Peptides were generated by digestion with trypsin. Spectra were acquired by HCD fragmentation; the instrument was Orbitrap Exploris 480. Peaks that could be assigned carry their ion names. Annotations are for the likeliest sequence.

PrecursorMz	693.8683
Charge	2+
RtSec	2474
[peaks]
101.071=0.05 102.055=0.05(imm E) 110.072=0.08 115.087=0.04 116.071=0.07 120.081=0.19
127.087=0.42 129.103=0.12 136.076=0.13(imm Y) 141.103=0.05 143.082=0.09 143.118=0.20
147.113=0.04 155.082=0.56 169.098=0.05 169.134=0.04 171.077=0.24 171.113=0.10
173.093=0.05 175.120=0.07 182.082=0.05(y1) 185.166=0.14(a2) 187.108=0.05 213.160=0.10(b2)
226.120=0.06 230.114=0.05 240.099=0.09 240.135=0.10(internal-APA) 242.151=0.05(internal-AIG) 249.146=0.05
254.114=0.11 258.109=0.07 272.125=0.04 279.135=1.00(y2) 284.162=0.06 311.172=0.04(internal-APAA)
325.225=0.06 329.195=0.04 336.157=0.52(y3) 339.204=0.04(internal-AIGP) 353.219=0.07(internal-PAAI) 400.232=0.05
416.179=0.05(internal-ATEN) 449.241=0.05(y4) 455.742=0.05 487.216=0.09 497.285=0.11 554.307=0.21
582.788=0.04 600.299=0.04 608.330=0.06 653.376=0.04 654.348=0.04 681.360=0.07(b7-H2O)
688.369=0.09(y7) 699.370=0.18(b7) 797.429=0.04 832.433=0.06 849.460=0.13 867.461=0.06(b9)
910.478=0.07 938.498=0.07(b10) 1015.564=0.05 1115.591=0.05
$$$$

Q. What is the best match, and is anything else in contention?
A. VLATENAPAAIGPY - 99%

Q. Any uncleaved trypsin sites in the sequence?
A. None.

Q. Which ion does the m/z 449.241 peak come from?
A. The annotation at m/z 449.241 is y4, which stands for the last 4 residues (IGPY), charge 1+.